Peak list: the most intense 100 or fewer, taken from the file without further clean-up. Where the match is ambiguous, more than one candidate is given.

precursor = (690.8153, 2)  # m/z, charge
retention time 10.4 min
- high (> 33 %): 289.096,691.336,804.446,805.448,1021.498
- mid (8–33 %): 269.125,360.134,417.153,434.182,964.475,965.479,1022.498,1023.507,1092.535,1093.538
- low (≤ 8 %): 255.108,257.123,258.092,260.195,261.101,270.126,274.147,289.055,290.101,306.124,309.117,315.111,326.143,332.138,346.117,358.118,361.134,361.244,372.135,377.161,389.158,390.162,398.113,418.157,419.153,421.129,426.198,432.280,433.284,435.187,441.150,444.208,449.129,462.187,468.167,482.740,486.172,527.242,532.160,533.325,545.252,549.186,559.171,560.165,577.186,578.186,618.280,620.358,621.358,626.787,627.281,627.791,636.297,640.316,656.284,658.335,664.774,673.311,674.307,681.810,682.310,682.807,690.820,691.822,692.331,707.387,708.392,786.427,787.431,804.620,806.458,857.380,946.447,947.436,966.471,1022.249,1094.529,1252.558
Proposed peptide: GAC[+57.0215]AGC[+57.0215]PSSTATLK
Match probability: 99%
Alternatives: none close
Calculated mass: 1379.6173 Da; Precursor mass error: -0.9 ppm; Organism: Myxococcus xanthus
Ion assignments: y(2) 260.195, y(3) 361.244, y(4) 432.280, y(5) 533.325, y(6) 620.358, y(7) 707.387, y(8) 804.446, y(9) 964.475, y(9) 2+ 482.740, y(10) 1021.498, y(11) 1092.535, y(12) 1252.558, y(12) 2+ 626.787, b(3) 289.096, b(4) 360.134, b(5) 417.153, b(6) 577.186, y(8)-H2O 786.427, y(9)-NH3 947.436, y(12)-NH3 2+ 618.280, b(6)-H2O 559.171, a(3) 261.101, a(4) 332.138, a(5) 389.158, a(6) 549.186, prec-H2O 2+ 681.810, prec-NH3 2+ 682.310, int. C[+57.0215]P 258.092, int. GC[+57.0215]P 315.111, int. PSSTA 444.208, int. C[+57.0215]AGC[+57.0215] 449.129, int. PSSTAT 545.252, b(3) isotope 290.101, a(5) isotope 390.162, b(5) isotope 418.157, y(4) isotope 433.284, b(6) isotope 578.186, y(6) isotope 621.358, prec-NH3 2+ isotope 682.807, y(7) isotope 708.392, y(8)-H2O isotope 787.431, y(8) isotope 805.448, y(8) 2nd isotope 806.458, y(9) isotope 965.479, y(10) isotope 1022.498, y(10) 2nd isotope 1023.507, y(11) isotope 1093.538

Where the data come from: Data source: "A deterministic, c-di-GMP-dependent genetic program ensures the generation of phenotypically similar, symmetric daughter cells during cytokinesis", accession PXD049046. The sample under study is from Myxococcus xanthus. Sample conditions: material: cells; treatment: biotin 100 µM and cephalexin 35 µg/ml; time: 4 h; medium: 1% CTT liquid medium; extract: streptavidin enrichment of biotinylated proteins, on-bead tryptic digest. The proteins were cleaved with trypsin. Instrument used: Orbitrap Exploris 480. Fragmentation used: HCD.